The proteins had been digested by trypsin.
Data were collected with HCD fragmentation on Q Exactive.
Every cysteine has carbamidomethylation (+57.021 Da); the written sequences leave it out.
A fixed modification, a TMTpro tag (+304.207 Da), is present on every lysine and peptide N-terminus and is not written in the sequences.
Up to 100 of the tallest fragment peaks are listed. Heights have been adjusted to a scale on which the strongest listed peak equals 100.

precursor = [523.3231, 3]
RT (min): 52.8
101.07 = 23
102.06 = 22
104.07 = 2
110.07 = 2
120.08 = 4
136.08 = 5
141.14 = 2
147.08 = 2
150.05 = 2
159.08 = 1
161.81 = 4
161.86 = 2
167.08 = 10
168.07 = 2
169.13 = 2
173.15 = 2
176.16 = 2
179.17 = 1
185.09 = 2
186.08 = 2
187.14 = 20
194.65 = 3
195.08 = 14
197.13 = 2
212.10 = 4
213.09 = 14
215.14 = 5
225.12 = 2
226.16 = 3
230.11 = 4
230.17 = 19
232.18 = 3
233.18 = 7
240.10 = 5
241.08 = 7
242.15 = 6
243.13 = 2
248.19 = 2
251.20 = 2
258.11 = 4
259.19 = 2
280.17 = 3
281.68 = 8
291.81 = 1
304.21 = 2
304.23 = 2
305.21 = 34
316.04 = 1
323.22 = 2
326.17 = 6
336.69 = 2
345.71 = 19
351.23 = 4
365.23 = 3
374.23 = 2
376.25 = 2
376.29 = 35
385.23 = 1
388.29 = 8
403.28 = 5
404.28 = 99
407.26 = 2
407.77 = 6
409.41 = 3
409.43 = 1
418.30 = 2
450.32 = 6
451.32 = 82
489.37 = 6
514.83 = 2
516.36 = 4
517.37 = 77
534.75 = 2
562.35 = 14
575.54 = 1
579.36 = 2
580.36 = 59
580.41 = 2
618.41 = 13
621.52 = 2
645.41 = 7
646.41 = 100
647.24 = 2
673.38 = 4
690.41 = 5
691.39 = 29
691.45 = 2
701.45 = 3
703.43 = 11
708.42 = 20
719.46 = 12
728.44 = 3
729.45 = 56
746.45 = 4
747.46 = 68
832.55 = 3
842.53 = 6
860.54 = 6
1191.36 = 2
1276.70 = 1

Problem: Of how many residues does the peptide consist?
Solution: The peptide has 8 residues.

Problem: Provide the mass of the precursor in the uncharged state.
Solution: The expression (m/z − 1.00728) × 3 evaluates to 1566.947 Da.

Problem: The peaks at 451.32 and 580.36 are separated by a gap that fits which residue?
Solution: Measured gap 129.04 versus residue mass 129.04: a match to glutamate (E).

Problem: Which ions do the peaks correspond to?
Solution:
- 451.32: y1
- 226.16: y1++
- 580.36: y2
- 708.42: y3
- 404.28: b1
- 517.37: b2
- 646.41: b3
- 747.46: b4
- 860.54: b5
- 562.35: y2-H2O
- 281.68: y2-H2O++
- 690.41: y3-H2O
- 691.39: y3-NH3
- 345.71: y3-H2O++
- 729.45: b4-H2O
- 842.53: b5-H2O
- 376.29: a1
- 489.37: a2
- 618.41: a3
- 719.46: a4
- 832.55: a5
- 187.14: int. TL-CO
- 197.13: int. TL-H2O
- 215.14: int. TL
- 225.12: int. LE-H2O
- 230.11: int. QE-CO
- 240.10: int. QE-H2O
- 242.15: int. LQ
- 243.13: int. LE
- 258.11: int. QE
- 101.07: imm Q
- 102.06: imm E
- 305.21: intact tag

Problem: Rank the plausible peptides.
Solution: {"VLETLQEK": "very high"}

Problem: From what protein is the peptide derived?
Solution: Glutamate--cysteine ligase catalytic subunit (GCLC, P48506), residues 74 to 81.

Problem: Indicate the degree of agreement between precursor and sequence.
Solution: Calculation gives m/z 523.3232, hence an error of -0.2 ppm.